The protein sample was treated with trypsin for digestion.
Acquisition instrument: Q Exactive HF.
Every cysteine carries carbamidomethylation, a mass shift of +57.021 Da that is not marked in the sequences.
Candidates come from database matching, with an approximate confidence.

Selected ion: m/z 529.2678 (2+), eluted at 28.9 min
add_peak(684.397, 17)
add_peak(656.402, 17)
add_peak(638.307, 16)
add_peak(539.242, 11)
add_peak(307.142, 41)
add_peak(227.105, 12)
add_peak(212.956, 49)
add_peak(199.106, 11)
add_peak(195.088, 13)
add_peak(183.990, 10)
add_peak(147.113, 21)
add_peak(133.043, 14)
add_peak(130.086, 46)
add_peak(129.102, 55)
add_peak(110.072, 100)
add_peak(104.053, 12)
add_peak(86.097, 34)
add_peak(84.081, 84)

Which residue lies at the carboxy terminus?
Lysine, symbol K.

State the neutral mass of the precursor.
The m/z less the proton mass (1.00728), all multiplied by 2, is 1056.521 Da.

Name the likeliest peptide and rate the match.
HGNVMVICK - near certain

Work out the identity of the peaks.
84.081 is immonium K-NH3 | 86.097 is immonium L/I | 104.053 is immonium M | 110.072 is immonium H | 129.102 is y1-H2O | 130.086 is y1-NH3 | 133.043 is immonium C(cam) | 147.113 is y1 | 195.088 is b2 | 307.142 is y2 | 539.242 is b5 | 638.307 is b6

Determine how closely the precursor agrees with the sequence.
The m/z should be 529.2677 in theory, so the error is +0.2 ppm.

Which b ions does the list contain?
b2, b5 and b6.

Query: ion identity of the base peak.
m/z 110.072 corresponds to immonium H, i.e. the immonium ion of histidine.